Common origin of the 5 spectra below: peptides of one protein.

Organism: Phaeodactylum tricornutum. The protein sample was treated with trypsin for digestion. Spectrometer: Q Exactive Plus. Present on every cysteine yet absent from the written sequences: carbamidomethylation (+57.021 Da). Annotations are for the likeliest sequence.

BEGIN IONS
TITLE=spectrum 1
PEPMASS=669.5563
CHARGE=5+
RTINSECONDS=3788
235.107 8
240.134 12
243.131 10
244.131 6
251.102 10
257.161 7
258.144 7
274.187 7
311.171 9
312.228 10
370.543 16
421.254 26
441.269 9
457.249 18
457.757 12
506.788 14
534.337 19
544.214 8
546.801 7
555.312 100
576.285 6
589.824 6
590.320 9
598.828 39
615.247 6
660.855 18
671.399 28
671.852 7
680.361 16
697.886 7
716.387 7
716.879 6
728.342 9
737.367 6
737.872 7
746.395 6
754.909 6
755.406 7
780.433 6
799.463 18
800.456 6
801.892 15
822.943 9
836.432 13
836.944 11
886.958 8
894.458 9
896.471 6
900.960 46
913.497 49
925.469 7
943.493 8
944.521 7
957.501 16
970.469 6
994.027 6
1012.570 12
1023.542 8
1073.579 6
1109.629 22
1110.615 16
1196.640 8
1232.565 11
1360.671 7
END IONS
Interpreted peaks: int. AY at 235.107; int. EK-H2O at 240.134; int. LE at 243.131; int. YS at 251.102; y2-NH3+ at 257.161; int. EK at 258.144; y2+ at 274.187; int. PVN at 311.171; b3+ at 312.228; y9+++ at 370.543; y3+ at 421.254; b4+ at 441.269; y7++ at 457.249; y8++ at 506.788; y4+ at 534.337; y9-NH3++ at 546.801; y9++ at 555.312; int. PVNQH at 576.285; y10-H2O++ at 589.824; y10-NH3++ at 590.320; y10++ at 598.828; y5+ at 671.399; y11-NH3++ at 671.852; y11++ at 680.361; b12++ at 697.886; b14-NH3++ at 746.395; b14++ at 754.909; b14++ isotope at 755.406; y6+ at 799.463; b15++ at 836.432; y14++ at 836.944; y7-NH3+ at 896.471; b16++ at 900.960; y7+ at 913.497; b17++ at 957.501; y8+ at 1012.570; b9+ at 1073.579; y9+ at 1109.629; y10+ at 1196.640
Peptide call: VVLEKFDIELAHGGYELAYSPVNQHIFVR (0.99)

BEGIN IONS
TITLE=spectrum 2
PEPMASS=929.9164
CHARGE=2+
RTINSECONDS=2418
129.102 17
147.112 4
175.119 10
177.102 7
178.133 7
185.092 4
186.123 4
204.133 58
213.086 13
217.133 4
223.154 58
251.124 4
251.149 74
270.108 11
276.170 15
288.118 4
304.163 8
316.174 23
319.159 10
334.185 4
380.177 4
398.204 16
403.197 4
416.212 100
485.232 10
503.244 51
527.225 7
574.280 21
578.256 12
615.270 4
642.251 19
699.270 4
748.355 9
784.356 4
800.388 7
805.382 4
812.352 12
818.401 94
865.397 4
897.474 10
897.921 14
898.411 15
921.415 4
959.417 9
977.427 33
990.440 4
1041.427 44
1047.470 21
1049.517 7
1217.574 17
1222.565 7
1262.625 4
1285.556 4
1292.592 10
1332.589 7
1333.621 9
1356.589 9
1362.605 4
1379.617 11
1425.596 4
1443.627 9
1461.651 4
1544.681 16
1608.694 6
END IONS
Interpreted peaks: y1-H2O+ at 129.102; y1+ at 147.112; int. SP at 185.092; y2-H2O+ at 186.123; y2+ at 204.133; int. DP at 213.086; a2+ at 223.154; b2+ at 251.149; int. GDP at 270.108; y3+ at 319.159; b3-CH4SO+ at 334.185; b3-H2O+ at 380.177; y4-H2O+ at 398.204; int. PFAS at 403.197; y4+ at 416.212; y5-H2O+ at 485.232; y5+ at 503.244; b4+ at 527.225; y6+ at 574.280; b5-CH4SO+ at 578.256; int. PFASPD at 615.270; b5+ at 642.251; b6+ at 699.270; b7-CH4SO+ at 748.355; y8-H2O+ at 800.388; b8-CH4SO+ at 805.382; b7+ at 812.352; y8+ at 818.401; p-CH4SO++ at 897.921; b10-CH4SO+ at 977.427; y10+ at 990.440; b10+ at 1041.427; y11+ at 1047.470; y13+ at 1217.574; b12+ at 1285.556; b13-CH4SO+ at 1292.592; y14+ at 1332.589; b13+ at 1356.589; b14-CH4SO+ at 1379.617; b14-H2O+ at 1425.596; b14+ at 1443.627; y15+ at 1461.651; y16-CH4SO+ at 1544.681
Peptide call: HLM[Oxidation]EDGLGGDPFASPDGK (0.99)

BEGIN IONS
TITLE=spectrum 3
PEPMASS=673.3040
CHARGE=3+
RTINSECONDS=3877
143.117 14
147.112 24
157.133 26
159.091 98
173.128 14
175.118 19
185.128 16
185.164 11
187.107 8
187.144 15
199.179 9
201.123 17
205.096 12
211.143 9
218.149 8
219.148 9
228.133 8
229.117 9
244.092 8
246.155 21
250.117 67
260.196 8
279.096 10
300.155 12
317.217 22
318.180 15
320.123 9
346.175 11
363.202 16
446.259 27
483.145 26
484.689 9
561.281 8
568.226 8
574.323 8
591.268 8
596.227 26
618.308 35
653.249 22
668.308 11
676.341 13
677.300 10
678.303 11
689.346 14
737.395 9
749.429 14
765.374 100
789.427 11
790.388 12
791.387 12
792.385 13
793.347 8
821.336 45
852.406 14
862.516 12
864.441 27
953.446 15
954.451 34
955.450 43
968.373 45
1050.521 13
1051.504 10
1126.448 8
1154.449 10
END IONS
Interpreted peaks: y1+ at 147.112; imm W at 159.091; int. FG at 205.096; y2+ at 260.196; int. EGL at 300.155; y3+ at 317.217; int. FGD at 320.123; y4+ at 446.259; b4+ at 483.145; b9++ at 484.689; y5+ at 561.281; b5+ at 596.227; y6+ at 618.308; b6+ at 653.249; y7+ at 765.374; a8+ at 793.347; b8+ at 821.336; y8+ at 864.441; b9+ at 968.373; y9+ at 1050.521; b10+ at 1154.449
Peptide call: DDDHIGPAM[Oxidation]WVFGDEGLK (0.99)

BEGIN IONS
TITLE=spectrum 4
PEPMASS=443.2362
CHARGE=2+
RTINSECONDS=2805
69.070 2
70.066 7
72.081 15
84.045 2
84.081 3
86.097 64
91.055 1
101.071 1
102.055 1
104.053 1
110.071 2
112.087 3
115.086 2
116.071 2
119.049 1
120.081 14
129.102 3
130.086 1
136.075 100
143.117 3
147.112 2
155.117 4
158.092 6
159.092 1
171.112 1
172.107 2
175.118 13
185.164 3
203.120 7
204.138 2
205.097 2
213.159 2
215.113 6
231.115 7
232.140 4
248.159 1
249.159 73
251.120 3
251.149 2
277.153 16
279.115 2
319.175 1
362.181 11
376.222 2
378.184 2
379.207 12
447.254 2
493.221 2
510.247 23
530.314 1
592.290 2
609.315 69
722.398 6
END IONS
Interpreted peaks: imm V at 72.081; imm L/I at 86.097; imm M at 104.053; imm R-NH3 at 112.087; imm F at 120.081; imm Y at 136.075; y1-NH3+ at 158.092; y1+ at 175.118; int. IV-CO at 185.164; int. VM-CO at 203.120; int. FG at 205.097; int. IV at 213.159; y2-NH3+ at 215.113; int. VM at 231.115; y2+ at 232.140; a2+ at 249.159; int. MF-CO at 251.120; b2+ at 277.153; int. MF at 279.115; y3-NH3+ at 362.181; b3+ at 376.222; int. VMF at 378.184; y3+ at 379.207; y4-NH3+ at 493.221; y4+ at 510.247; y5-NH3+ at 592.290; y5+ at 609.315; y6+ at 722.398
Peptide call: YIVMFGR (0.99)

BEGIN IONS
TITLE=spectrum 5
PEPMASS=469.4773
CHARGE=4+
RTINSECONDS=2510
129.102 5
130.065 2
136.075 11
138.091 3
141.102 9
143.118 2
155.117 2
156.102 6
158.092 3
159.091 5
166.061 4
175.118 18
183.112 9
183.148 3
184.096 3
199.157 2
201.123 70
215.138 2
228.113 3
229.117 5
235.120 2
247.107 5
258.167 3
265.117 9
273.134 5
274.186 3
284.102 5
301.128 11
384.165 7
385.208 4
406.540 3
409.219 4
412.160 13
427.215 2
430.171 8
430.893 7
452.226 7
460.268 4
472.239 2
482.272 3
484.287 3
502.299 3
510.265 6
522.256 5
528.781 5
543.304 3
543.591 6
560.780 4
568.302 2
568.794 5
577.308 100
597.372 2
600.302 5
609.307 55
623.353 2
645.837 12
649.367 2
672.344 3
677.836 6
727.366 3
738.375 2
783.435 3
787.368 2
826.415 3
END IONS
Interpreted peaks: imm Y at 136.075; y1-NH3+ at 158.092; imm W at 159.091; y1+ at 175.118; a2+ at 201.123; b2+ at 229.117; y2+ at 274.186; y9+++ at 406.540; int. EYH-H2O at 412.160; int. EYH at 430.171; y10+++ at 452.226; y3+ at 460.268; int. PLRD at 482.272; y8-CH4SO++ at 528.781; y4-CH4SO+ at 543.304; y8++ at 560.780; y9-CH4SO++ at 577.308; y9-H2O++ at 600.302; y9++ at 609.307; y10-CH4SO++ at 645.837; y5-CH4SO+ at 672.344; y10++ at 677.836; y6-CH4SO+ at 787.368
Peptide call: DLEYHPLRDEM[Oxidation]WVR (0.99)

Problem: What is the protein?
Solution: Iron starvation induced protein (ISIP1, B7GA90).

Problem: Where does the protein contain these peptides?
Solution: DDDHIGPAMWVFGDEGLK (30-47), DLEYHPLRDEMWVR (128-141), VVLEKFDIELAHGGYELAYSPVNQHIFVR (212-240), HLMEDGLGGDPFASPDGK (310-327), YIVMFGR (328-334).

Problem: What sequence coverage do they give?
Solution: Coverage 15% (86/569 residues).